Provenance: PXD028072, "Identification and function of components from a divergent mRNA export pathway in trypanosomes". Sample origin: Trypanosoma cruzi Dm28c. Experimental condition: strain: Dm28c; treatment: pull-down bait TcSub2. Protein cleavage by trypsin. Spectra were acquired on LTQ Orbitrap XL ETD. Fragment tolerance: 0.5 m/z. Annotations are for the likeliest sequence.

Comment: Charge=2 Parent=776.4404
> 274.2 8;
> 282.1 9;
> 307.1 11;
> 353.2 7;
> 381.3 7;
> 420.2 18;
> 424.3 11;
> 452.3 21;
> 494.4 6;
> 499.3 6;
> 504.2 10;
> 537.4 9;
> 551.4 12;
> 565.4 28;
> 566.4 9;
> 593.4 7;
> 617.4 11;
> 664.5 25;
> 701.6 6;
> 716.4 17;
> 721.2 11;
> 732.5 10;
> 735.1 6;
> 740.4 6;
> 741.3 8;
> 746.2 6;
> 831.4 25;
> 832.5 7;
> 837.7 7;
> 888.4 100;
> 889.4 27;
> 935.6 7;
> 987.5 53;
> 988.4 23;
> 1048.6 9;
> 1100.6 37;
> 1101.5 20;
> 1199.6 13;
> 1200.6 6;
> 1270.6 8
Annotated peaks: 274.2 = y2, 282.1 = b3, 353.2 = b4, 424.3 = a5, 452.3 = b5, 494.4 = y9²⁺, 504.2 = y4, 537.4 = a6, 565.4 = b6, 566.4 = b6 13C, 617.4 = y5, 664.5 = b7, 716.4 = y6, 831.4 = y7, 832.5 = y7 13C, 888.4 = y8, 889.4 = y8 13C, 935.6 = b10, 987.5 = y9, 988.4 = y9 13C, 1048.6 = b11, 1100.6 = y10, 1101.5 = y10 13C, 1199.6 = y11, 1200.6 = y11 13C, 1270.6 = y12
Candidate: APIAVIVGDVLDDVR, 99%
Mods: none | Molecular formula: C69H118N18O22 | Theoretical neutral mass: 1550.8668 Da | Precursor mass error: -0.4 ppm | Backbone bonds with an ion: 10 of 14 | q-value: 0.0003 | Order taken from the database: A1-I3, V14-R15